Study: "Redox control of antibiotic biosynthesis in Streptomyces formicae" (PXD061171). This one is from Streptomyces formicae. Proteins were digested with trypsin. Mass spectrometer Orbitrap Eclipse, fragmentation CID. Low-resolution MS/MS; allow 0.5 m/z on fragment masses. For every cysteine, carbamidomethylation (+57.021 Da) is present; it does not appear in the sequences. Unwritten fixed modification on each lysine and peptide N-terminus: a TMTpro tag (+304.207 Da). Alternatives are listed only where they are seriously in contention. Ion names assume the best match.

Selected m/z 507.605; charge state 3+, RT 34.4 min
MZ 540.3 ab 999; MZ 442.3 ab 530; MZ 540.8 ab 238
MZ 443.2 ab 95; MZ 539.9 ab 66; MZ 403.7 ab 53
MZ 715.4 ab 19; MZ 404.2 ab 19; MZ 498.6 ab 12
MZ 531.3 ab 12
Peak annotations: 442.3 is y4, 715.4 is y7 +GTD, 403.7 is b4^2, 540.3 is b7^2 +GTD, 443.2 is y4 13C
Proposed sequence: RTEDGTDPGLR
Posterior probability: 0.60
Precursor neutral mass: 1519.793 Da